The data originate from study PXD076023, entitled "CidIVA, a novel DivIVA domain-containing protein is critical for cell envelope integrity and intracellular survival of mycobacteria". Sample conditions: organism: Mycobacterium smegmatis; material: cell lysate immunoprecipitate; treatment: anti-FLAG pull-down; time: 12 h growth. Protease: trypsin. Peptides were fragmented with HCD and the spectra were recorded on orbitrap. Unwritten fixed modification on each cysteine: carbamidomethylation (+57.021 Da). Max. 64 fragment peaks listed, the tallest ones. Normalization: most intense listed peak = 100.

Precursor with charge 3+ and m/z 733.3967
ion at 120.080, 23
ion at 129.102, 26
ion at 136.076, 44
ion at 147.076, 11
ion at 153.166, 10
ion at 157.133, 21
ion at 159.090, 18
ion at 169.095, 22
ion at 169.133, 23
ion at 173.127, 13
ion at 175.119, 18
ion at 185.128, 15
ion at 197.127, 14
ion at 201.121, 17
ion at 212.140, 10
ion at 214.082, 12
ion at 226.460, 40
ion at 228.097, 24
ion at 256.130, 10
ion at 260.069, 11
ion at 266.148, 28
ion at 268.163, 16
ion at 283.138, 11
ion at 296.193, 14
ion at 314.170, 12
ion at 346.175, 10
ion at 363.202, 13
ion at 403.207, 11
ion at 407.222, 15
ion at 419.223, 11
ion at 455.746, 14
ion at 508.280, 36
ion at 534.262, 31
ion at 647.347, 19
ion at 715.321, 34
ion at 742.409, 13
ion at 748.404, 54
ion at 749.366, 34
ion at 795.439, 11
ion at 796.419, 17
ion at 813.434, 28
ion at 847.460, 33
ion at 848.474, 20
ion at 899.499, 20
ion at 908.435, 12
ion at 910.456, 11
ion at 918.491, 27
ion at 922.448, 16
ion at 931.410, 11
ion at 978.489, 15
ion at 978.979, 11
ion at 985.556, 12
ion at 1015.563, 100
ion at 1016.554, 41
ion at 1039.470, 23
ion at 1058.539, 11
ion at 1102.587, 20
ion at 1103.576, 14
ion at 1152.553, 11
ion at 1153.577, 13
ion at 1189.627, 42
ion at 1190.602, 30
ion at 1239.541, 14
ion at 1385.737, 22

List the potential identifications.
VTLANATAAPVSSPAVTIMLDR (confident)

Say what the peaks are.
y1 at 175.119, y4 at 534.262, y5 at 647.347, y6 at 748.404, y7 at 847.460, y8 at 918.491, y9 at 1015.563, y9(2+) at 508.280, y10 at 1102.587, y11 at 1189.627, y13 at 1385.737, b2 at 201.121, b8 at 742.409, b9 at 813.434, b3-H2O at 296.193, b9-H2O at 795.439, b9-NH3 at 796.419, a2 at 173.127, internal SPA at 256.130, internal APV at 268.163, internal TIM at 346.175

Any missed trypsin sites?
No, none.

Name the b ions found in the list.
b2, b8 and b9.

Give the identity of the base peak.
m/z 1015.563 is identified as y9, representing the last 9 residues (PAVTIMLDR), charge 1+.

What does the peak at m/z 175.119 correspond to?
The identity of the m/z 175.119 peak is y1: the last residue (R), charge 1+.